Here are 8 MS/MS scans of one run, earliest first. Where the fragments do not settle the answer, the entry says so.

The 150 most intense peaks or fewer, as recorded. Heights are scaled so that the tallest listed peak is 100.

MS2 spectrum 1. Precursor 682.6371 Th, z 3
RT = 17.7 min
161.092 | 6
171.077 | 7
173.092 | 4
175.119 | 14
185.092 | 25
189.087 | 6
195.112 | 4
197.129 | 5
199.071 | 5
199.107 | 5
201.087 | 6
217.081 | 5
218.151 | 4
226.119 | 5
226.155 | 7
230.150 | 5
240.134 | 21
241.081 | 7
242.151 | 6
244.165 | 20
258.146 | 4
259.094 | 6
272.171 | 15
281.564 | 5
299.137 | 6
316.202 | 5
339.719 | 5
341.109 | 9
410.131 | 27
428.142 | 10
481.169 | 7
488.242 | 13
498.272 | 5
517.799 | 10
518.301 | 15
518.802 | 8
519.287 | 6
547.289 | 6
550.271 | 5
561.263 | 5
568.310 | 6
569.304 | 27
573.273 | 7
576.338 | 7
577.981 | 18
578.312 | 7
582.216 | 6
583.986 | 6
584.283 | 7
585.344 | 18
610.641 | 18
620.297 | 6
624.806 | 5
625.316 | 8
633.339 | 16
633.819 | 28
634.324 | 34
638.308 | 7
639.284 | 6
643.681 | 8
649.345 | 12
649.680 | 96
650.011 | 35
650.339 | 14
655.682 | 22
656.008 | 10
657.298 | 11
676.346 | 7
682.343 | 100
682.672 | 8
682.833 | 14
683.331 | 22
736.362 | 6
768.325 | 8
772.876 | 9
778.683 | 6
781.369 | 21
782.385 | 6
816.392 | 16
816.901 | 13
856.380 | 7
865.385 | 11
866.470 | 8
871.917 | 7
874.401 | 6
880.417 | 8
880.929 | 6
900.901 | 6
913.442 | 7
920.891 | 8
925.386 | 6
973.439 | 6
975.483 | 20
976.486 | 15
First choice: STQSGSERAS(ph)PPPDAPEPR
Certainty: leaning
Lower-ranked matches: STQSGS(ph)ERASPPPDAPEPR - doubtful
Same sequence; the site is what is uncertain.
Annotation for the first candidate: 161.092 is a2, 171.077 is b2-H2O, 175.119 is y1, 189.087 is b2, 272.171 is y2, 299.137 is b3-H2O, 488.242 is y9(2+), 498.272 is y4, 569.304 is y5, 584.283 is b12-H3PO4(2+), 772.876 is y15-H3PO4(2+), 781.369 is y7, 816.392 is y16-H3PO4(2+), 816.901 is y16-H3PO4(2+) 13C, 856.380 is y16-H2O(2+), 865.385 is y16(2+), 880.417 is y17-H3PO4(2+), 920.891 is y17-NH3(2+), 973.439 is b10-H3PO4, 975.483 is y9, 976.486 is y9 13C

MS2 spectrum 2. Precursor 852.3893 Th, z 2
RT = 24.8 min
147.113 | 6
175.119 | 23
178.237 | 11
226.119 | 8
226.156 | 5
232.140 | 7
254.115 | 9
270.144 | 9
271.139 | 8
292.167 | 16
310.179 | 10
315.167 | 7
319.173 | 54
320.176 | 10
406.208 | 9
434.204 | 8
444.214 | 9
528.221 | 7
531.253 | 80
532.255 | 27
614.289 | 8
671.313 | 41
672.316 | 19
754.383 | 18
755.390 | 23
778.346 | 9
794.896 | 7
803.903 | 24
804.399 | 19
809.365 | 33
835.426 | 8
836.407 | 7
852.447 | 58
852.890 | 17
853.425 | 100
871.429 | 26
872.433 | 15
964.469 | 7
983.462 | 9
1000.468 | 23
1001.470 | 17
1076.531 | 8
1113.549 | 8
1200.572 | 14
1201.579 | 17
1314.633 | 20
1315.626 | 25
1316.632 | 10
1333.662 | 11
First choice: YKNSLETVGT(ph)PDSGR
Certainty: confident
Lower-ranked matches: -
Annotation: 175.119 is y1, 232.140 is y2, 292.167 is b2, 315.167 is int. NSL, 319.173 is y3, 320.176 is y3 13C, 406.208 is b3, 434.204 is y4, 531.253 is y5, 532.255 is y5 13C, 614.289 is y6-H3PO4, 671.313 is y7-H3PO4, 672.316 is y7-H3PO4 13C, 836.407 is b7, 871.429 is y9-H3PO4, 872.433 is y9-H3PO4 13C, 1000.468 is y10-H3PO4, 1001.470 is y10-H3PO4 13C, 1113.549 is y11-H3PO4, 1314.633 is y13-H3PO4, 1315.626 is y13-H3PO4 13C, 1316.632 is y13-H3PO4 13C2

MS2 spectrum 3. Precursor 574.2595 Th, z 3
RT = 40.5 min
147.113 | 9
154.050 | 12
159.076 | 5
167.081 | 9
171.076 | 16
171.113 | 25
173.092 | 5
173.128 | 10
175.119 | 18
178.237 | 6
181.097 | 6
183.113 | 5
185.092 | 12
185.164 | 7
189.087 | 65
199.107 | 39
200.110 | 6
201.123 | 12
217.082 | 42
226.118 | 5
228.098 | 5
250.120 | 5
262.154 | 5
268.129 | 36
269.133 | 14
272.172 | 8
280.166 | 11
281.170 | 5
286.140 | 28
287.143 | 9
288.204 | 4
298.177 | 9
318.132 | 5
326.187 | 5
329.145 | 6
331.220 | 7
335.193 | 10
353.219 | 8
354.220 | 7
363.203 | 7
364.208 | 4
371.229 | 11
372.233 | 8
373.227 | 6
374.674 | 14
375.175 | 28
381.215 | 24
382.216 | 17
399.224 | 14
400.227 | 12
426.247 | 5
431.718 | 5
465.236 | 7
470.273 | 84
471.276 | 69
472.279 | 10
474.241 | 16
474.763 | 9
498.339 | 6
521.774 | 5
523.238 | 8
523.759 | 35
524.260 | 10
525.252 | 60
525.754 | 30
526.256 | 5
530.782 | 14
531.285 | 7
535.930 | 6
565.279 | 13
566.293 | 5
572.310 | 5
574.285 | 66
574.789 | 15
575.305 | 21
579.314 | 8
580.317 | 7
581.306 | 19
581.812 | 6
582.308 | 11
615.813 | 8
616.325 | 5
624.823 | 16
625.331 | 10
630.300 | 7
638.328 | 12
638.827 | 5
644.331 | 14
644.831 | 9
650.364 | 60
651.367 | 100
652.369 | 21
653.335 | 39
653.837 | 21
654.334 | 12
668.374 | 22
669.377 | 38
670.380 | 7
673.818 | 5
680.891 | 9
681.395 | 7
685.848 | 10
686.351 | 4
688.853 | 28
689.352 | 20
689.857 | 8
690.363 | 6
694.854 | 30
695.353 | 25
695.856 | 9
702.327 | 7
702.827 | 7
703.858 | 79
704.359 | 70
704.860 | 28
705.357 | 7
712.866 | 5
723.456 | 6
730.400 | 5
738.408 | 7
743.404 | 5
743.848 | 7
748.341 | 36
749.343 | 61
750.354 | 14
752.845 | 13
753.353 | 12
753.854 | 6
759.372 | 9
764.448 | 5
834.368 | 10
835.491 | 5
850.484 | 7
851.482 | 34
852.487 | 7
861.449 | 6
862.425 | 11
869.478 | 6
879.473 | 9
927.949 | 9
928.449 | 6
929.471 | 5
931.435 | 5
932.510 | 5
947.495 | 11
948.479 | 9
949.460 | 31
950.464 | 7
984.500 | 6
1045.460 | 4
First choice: SETGSTIS(ph)MSSLERR
Certainty: tentative
Lower-ranked matches: SETGSTISMS(ph)SLERR - doubtful; SETGSTISMSS(ph)LERR - doubtful
Same sequence; the site is what is uncertain.
Annotation for the first candidate: 175.119 is y1, 189.087 is a2, 217.082 is b2, 318.132 is b3, 331.220 is y2, 474.241 is y8-H3PO4(2+), 523.238 is y8(2+), 530.782 is y9-H3PO4(2+), 531.285 is y9-H3PO4(2+) 13C, 581.306 is y10-H3PO4(2+), 581.812 is y10-H3PO4(2+) 13C, 624.823 is y11-H3PO4(2+), 630.300 is y10(2+), 653.335 is y12-H3PO4(2+), 653.837 is y12-H3PO4(2+) 13C, 654.334 is y12-H3PO4(2+) 13C2, 673.818 is y11(2+), 702.327 is y12(2+), 702.827 is y12(2+) 13C, 703.858 is y13-H3PO4(2+), 704.359 is y13-H3PO4(2+) 13C, 704.860 is y13-H3PO4(2+) 13C2, 705.357 is y13-H3PO4(2+) 13C3, 730.400 is y6-NH3, 743.848 is y13-H2O(2+), 752.845 is y13(2+), 753.353 is y13(2+) 13C, 753.854 is y13(2+) 13C2, 947.495 is y8-H3PO4, 1045.460 is y8

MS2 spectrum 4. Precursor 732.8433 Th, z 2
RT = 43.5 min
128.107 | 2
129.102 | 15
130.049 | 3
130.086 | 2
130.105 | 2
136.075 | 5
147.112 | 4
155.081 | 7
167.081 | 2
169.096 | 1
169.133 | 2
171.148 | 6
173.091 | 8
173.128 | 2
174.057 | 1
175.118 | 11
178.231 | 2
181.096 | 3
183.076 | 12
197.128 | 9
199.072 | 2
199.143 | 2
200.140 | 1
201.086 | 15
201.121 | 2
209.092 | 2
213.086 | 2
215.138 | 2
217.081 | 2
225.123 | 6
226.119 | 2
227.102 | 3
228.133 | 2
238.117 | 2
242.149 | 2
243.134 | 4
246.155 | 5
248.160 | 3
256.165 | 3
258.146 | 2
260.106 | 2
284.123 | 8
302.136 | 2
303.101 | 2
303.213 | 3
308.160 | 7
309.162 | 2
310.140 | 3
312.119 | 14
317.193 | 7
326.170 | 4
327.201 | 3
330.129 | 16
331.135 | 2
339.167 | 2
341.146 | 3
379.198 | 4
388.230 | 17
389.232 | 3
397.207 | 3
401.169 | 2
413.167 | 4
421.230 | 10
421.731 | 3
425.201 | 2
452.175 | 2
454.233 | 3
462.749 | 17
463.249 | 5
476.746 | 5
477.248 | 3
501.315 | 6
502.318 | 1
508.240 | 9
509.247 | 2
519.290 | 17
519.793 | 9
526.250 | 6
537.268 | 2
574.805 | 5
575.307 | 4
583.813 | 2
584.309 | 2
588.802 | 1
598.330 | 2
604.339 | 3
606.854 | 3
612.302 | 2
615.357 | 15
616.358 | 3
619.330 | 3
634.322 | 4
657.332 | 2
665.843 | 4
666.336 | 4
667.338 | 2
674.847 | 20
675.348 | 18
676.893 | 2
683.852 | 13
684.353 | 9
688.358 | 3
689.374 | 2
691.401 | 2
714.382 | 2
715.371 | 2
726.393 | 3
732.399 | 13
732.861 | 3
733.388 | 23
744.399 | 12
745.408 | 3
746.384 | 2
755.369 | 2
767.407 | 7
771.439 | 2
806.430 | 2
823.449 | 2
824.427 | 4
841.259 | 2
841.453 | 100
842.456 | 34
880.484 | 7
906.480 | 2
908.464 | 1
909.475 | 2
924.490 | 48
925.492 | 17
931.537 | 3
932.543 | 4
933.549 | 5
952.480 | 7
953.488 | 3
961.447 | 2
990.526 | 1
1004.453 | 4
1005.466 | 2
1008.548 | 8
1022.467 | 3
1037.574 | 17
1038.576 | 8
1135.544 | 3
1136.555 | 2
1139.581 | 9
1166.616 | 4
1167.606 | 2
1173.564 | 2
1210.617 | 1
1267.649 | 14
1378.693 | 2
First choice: EAELT(ph)PENIAAAR
Certainty: confident
Lower-ranked matches: -
Annotation: 173.091 is a2, 175.118 is y1, 183.076 is b2-H2O, 200.140 is int. NI-CO, 201.086 is b2, 209.092 is int. PE-H2O, 215.138 is int. EL-CO, 225.123 is int. EL-H2O, 227.102 is int. PE, 228.133 is int. NI, 243.134 is int. EL, 246.155 is y2, 256.165 is int. IAA, 302.136 is a3, 312.119 is b3-H2O, 317.193 is y3, 327.201 is int. IAAA, 330.129 is b3, 331.135 is b3 13C, 341.146 is int. PEN, 388.230 is y4, 389.232 is y4 13C, 421.230 is y8(2+), 421.731 is y8(2+) 13C, 425.201 is b4-H2O, 462.749 is y9-H3PO4(2+), 463.249 is y9-H3PO4(2+) 13C, 501.315 is y5, 502.318 is y5 13C, 519.290 is y10-H3PO4(2+), 519.793 is y10-H3PO4(2+) 13C, 526.250 is b5-H3PO4, 583.813 is y11-H3PO4(2+), 584.309 is y11-H3PO4(2+) 13C, 598.330 is y6-NH3, 615.357 is y6, 616.358 is y6 13C, 619.330 is y12-H3PO4(2+), 683.852 is precursor-H3PO4(2+), 684.353 is precursor-H3PO4(2+) 13C, 726.393 is y7-H2O, 744.399 is y7, 745.408 is y7 13C, 823.449 is y8-H2O, 824.427 is y8-NH3, 841.453 is y8, 842.456 is y8 13C, 924.490 is y9-H3PO4, 925.492 is y9-H3PO4 13C, 1004.453 is y9-H2O, 1022.467 is y9, 1037.574 is y10-H3PO4, 1038.576 is y10-H3PO4 13C, 1135.544 is y10, 1136.555 is y10 13C, 1166.616 is y11-H3PO4

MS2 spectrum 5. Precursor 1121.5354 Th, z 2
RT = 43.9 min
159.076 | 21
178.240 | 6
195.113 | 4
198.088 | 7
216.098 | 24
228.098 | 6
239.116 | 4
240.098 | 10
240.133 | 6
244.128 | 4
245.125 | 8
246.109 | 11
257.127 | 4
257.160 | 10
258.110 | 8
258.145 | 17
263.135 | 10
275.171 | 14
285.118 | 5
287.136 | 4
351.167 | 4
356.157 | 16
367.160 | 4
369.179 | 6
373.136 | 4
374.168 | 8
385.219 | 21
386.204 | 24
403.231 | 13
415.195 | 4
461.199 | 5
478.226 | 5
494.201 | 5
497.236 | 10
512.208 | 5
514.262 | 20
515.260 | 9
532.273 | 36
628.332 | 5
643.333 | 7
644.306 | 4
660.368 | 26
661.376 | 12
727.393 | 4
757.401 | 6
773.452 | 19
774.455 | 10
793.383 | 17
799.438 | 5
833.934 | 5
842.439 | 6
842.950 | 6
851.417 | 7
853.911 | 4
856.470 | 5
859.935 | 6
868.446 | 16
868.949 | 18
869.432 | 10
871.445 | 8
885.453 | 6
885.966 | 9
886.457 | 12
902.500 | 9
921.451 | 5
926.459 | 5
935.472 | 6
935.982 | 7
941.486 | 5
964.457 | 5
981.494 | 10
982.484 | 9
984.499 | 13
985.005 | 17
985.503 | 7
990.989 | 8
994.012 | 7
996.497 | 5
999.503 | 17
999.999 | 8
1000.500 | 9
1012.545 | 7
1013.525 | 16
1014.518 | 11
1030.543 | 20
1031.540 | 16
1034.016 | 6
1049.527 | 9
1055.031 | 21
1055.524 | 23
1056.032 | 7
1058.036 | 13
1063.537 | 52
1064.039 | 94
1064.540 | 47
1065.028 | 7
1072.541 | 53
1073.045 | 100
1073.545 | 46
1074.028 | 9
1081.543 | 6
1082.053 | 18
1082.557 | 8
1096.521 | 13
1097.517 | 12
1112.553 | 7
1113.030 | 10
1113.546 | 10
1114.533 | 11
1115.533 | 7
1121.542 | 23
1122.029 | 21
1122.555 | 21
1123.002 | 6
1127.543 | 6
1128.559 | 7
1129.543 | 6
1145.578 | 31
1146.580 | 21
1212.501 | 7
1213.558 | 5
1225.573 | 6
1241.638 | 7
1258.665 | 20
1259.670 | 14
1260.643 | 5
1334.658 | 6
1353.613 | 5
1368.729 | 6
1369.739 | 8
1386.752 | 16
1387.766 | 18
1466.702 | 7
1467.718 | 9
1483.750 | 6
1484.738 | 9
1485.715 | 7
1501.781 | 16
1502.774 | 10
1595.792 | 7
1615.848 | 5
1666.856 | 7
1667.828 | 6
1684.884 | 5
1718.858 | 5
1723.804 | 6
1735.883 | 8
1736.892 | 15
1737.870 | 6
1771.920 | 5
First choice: SASQSS(ph)LDKLDQELKEQQK
Certainty: tentative
Lower-ranked matches: SASQS(ph)SLDKLDQELKEQQK - tentative
Same sequence; the site is what is uncertain.
Annotation for the first candidate: 159.076 is b2, 198.088 is int. SQ-H2O, 216.098 is int. SQ, 228.098 is b3-H2O, 240.098 is int. QE-H2O, 244.128 is int. DK, 246.109 is b3, 257.160 is y2-H2O, 258.110 is int. QE, 258.145 is y2-NH3, 275.171 is y2, 287.136 is int. ASQ, 356.157 is b4-H2O, 373.136 is int. DQE, 374.168 is b4, 385.219 is y3-H2O, 386.204 is y3-NH3, 403.231 is y3, 461.199 is b5, 514.262 is y4-H2O, 532.273 is y4, 660.368 is y5, 661.376 is y5 13C, 773.452 is y6, 774.455 is y6 13C, 885.966 is y15-H3PO4(2+), 902.500 is y7, 935.472 is b17-H3PO4(2+), 935.982 is b17-H3PO4(2+) 13C, 999.503 is b10-H3PO4, 1000.500 is b10-H3PO4 13C, 1012.545 is y8-H2O, 1013.525 is y8-NH3, 1030.543 is y8, 1031.540 is y8 13C, 1072.541 is precursor-H3PO4(2+), 1073.045 is precursor-H3PO4(2+) 13C, 1073.545 is precursor-H3PO4(2+) 13C2, 1113.030 is precursor-NH3(2+), 1114.533 is b11-H3PO4, 1115.533 is b11-H3PO4 13C, 1128.559 is y9-NH3, 1145.578 is y9, 1146.580 is y9 13C, 1241.638 is y10-NH3, 1258.665 is y10, 1259.670 is y10 13C, 1369.739 is y11-NH3, 1386.752 is y11, 1387.766 is y11 13C, 1501.781 is y12, 1502.774 is y12 13C

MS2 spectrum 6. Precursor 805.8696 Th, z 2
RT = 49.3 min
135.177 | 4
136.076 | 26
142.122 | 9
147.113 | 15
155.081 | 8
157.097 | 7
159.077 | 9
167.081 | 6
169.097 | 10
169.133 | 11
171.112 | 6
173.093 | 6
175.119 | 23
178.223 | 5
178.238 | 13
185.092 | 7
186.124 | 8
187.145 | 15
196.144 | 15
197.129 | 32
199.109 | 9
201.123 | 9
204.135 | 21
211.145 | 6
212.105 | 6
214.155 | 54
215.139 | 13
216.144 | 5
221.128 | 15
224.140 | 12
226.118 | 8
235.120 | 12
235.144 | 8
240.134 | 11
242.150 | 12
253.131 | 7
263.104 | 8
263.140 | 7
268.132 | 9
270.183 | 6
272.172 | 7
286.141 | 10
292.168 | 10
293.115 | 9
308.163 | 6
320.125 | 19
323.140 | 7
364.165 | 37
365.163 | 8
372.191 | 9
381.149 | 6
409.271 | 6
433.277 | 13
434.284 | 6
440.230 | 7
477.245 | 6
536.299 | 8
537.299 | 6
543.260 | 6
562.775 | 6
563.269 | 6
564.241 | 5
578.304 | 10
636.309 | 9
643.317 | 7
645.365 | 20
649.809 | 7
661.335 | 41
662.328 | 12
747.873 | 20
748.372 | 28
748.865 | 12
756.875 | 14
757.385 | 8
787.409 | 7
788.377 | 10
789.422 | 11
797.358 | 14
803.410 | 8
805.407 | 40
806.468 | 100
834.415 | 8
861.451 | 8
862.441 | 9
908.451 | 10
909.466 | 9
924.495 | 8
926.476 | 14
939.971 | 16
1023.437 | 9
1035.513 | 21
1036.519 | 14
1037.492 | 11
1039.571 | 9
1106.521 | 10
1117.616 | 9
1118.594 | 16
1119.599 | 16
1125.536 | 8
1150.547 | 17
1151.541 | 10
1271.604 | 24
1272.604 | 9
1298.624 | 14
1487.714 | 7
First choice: QIFGDYKT(ph)TIC(cam)GK
Certainty: fairly confident
Lower-ranked matches: QIFGDYKTT(ph)IC(cam)GK - doubtful
Same sequence; the site is what is uncertain.
Annotation for the first candidate: 136.076 is immonium Y, 147.113 is y1, 186.124 is y2-H2O, 204.135 is y2, 214.155 is a2, 224.140 is b2-H2O, 242.150 is b2, 320.125 is int. FGD, 364.165 is y3, 372.191 is b3-NH3, 477.245 is y4, 543.260 is b5-H2O, 562.775 is y10-H3PO4(2+), 578.304 is y5, 636.309 is y11-H3PO4(2+), 661.335 is y6-H3PO4, 756.875 is precursor-H3PO4(2+), 789.422 is y7-H3PO4, 797.358 is precursor-NH3(2+), 834.415 is b7-H2O, 1271.604 is y11-H3PO4, 1272.604 is y11-H3PO4 13C

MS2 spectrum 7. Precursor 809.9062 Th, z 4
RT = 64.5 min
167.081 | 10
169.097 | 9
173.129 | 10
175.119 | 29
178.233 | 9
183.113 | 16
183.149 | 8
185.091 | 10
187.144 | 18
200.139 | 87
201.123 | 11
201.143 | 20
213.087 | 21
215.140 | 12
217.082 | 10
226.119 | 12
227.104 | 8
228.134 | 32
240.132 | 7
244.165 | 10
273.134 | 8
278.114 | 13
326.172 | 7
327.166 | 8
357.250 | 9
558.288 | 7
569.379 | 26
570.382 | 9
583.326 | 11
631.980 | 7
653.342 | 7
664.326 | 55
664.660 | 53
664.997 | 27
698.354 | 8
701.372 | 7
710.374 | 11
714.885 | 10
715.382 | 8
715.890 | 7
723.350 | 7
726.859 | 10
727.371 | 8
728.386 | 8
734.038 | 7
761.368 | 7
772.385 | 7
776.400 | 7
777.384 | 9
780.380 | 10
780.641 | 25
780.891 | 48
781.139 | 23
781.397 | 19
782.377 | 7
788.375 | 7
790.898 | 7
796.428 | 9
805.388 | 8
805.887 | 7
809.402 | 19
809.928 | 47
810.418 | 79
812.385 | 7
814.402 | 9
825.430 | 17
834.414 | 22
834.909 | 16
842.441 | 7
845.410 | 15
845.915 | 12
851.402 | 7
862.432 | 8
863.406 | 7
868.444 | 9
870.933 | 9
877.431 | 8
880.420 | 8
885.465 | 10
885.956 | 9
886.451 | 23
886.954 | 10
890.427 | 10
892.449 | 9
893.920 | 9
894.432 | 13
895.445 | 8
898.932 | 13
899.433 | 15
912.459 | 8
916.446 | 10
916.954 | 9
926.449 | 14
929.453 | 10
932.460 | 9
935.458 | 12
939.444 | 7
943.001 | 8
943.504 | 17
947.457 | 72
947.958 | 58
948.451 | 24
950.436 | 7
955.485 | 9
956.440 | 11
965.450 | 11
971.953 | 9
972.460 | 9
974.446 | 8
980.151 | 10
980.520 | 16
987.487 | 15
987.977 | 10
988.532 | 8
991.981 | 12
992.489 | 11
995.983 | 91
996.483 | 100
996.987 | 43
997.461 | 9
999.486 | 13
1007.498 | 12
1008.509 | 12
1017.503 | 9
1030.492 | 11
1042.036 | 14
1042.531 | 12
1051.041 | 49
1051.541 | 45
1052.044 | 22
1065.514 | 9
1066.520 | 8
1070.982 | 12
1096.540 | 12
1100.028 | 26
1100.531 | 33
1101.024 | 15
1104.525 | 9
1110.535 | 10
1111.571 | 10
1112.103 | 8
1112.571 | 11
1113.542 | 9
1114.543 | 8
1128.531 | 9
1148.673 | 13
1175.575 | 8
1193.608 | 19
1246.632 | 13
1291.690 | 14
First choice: KKLS(ph)PPSISIDPPESQGPRPPC(cam)SPGVC(cam)LR
Certainty: leaning
Lower-ranked matches: KKLSPPS(ph)ISIDPPESQGPRPPC(cam)SPGVC(cam)LR - doubtful; KKLSPPSIS(ph)IDPPESQGPRPPC(cam)SPGVC(cam)LR - doubtful
Same sequence; the site is what is uncertain.
Annotation for the first candidate: 175.119 is y1, 326.172 is int. IDP, 631.980 is y17(3+), 664.326 is y18(3+), 664.660 is y18(3+) 13C, 664.997 is y18(3+) 13C2, 698.354 is y12(2+), 701.372 is y6, 726.859 is y13(2+), 776.400 is b14-H2O(2+), 782.377 is y14-NH3(2+), 790.898 is y14(2+), 805.388 is precursor-H2O(4+), 834.414 is y15(2+), 834.909 is y15(2+) 13C, 868.444 is y24(3+), 890.427 is y16-NH3(2+), 898.932 is y16(2+), 899.433 is y16(2+) 13C, 912.459 is b17-H2O(2+), 947.457 is y17(2+), 947.958 is y17(2+) 13C, 948.451 is y17(2+) 13C2, 956.440 is y26(3+), 987.487 is y18-NH3(2+), 995.983 is y18(2+), 996.483 is y18(2+) 13C, 996.987 is y18(2+) 13C2, 1096.540 is b20(2+), 1148.673 is b11-H3PO4, 1246.632 is b11

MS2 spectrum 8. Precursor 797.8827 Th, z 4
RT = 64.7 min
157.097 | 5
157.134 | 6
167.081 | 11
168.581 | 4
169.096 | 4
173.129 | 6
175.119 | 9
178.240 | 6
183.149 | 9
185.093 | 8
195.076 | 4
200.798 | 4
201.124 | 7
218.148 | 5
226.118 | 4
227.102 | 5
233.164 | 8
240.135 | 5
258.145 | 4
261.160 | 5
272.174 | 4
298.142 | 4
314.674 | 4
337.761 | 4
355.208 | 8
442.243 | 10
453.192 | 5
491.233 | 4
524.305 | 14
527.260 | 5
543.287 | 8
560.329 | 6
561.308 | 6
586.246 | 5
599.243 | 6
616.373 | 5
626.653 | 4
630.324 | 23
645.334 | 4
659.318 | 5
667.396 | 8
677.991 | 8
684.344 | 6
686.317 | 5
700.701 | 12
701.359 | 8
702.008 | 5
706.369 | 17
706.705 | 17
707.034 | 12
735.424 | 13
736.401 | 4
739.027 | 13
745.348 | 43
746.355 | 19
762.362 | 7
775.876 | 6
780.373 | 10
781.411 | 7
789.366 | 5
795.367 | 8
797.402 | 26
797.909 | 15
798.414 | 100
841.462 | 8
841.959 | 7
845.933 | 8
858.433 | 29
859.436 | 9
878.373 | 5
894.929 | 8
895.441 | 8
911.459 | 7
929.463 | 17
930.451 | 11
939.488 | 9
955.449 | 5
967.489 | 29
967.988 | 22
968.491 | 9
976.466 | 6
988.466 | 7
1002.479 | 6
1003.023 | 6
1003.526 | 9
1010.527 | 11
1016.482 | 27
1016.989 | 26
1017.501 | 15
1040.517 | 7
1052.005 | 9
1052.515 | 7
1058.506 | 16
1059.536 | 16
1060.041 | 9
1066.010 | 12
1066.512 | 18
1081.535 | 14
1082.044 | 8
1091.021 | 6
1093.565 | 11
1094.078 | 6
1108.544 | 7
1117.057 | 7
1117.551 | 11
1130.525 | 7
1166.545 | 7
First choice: FLVHRYS(ph)VLQQHAEADGVEALDSTSHAK
Certainty: fairly confident
Lower-ranked matches: -
Annotation: 157.097 is int. GV, 201.124 is y2-NH3, 218.148 is y2, 233.164 is a2, 261.160 is b2, 355.208 is y3, 442.243 is y4, 543.287 is y5, 630.324 is y6, 677.991 is b17(3+), 745.348 is y7, 746.355 is y7 13C, 781.411 is b13-H3PO4(2+), 845.933 is b14-H3PO4(2+), 858.433 is y8, 859.436 is y8 13C, 894.929 is b14(2+), 911.459 is y9-H2O, 929.463 is y9, 930.451 is b15(2+), 967.489 is b17-H3PO4(2+), 967.988 is b17-H3PO4(2+) 13C, 968.491 is b17-H3PO4(2+) 13C2, 988.466 is y19-H2O(2+), 1016.482 is b17(2+), 1016.989 is b17(2+) 13C, 1040.517 is y10-H2O, 1058.506 is y10, 1066.010 is b18(2+), 1066.512 is b18(2+) 13C, 1081.535 is b19-H3PO4(2+), 1082.044 is b19-H3PO4(2+) 13C, 1117.057 is b20-H3PO4(2+), 1117.551 is b20-H3PO4(2+) 13C, 1130.525 is b19(2+)

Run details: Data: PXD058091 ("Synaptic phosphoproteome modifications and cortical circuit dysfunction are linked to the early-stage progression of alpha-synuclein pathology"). The material is from Mus musculus. Conditions of this sample: strain: C57; material: sensorimotor cortex homogenate; treatment: monomeric alpha-synuclein (control); time: 3 months post-injection; extract: phosphopeptide enrichment (PolyMAC). Peptides were generated by digestion with trypsin. The peptide ions were fragmented by HCD; the mass spectrometer was Orbitrap Fusion Lumos.